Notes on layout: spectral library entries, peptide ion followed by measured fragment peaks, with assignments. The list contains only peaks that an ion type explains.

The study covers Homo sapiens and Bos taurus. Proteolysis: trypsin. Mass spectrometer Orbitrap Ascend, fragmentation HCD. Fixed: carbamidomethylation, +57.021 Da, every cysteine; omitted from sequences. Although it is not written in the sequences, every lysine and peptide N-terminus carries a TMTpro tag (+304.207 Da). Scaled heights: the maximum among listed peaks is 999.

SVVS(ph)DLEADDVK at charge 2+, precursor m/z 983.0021
• 305.212 / 54 [cleaved tag]
• 392.243 / 55 [b1]
• 451.316 / 124 [y1]
• 463.315 / 14 [a2]
• 491.311 / 44 [b2]
• 550.383 / 75 [y2]
• 590.377 / 40 [b3]
• 647.395 / 11 [y3-H2O]
• 659.399 / 31 [b4-H3PO4]
• 665.409 / 56 [y3]
• 774.426 / 54 [b5-H3PO4]
• 780.437 / 19 [y4]
• 851.472 / 46 [y5]
• 887.503 / 15 [b6-H3PO4]
• 934.010 / 999 [precursor-H3PO4++]
• 973.997 / 21 [precursor-H2O++]
• 980.509 / 17 [y6]
• 1016.549 / 32 [b7-H3PO4]
• 1087.592 / 12 [b8-H3PO4]
• 1093.595 / 44 [y7]
• 1202.615 / 31 [b9-H3PO4]
• 1277.639 / 31 [y9-H3PO4]
• 1317.634 / 58 [b10-H3PO4]
• 1376.714 / 33 [y10-H3PO4]
• 1415.625 / 15 [b10]
• 1416.699 / 32 [b11-H3PO4]
• 1475.783 / 17 [y11-H3PO4]
Chance of being right: 0.99